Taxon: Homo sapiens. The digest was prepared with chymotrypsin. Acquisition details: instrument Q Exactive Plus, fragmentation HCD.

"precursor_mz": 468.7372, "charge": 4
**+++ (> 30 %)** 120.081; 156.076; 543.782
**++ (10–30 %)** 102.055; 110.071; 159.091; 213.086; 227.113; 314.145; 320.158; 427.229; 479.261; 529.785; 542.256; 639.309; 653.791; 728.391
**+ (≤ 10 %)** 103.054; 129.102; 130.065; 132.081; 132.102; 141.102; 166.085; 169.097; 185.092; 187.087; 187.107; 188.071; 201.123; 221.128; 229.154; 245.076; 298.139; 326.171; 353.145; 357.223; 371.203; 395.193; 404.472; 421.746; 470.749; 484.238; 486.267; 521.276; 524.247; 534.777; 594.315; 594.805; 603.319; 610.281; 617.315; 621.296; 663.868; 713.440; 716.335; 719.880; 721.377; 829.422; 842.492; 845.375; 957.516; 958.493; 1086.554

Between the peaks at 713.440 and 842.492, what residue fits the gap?
The gap equals 129.052 and corresponds to glutamate (E), which has a residue mass of 129.043.

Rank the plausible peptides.
KLRFPAEDEFPDLSAH
Certainty: 0.99

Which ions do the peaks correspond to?
y1 +H: 156.076
y2 +A: 227.113
y3 +S: 314.145
y4 +L: 427.229
y5 +D: 542.256
y6 +P: 639.309
y6 2+: 320.158
b6: 713.440
b6 2+: 357.223
b7 +E: 842.492
b7 2+: 421.746
b8 +D: 957.516
b8 2+: 479.261
b9 +E: 1086.554
b9 2+: 543.782
b10 2+ +F: 617.315
y5-H2O: 524.247
y6-H2O: 621.296
b8-NH3 2+: 470.749
b9-H2O 2+: 534.777
internal PA-CO: 141.102
internal PA: 169.097
internal PD-CO: 185.092
internal LS: 201.123
internal PD: 213.086
internal ED: 245.076
internal PAE: 298.139
internal PDL: 326.171
internal PDLSA: 484.238
immonium E: 102.055
immonium H: 110.071
immonium F: 120.081

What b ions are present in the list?
b6, b7, b8, b9 and b10.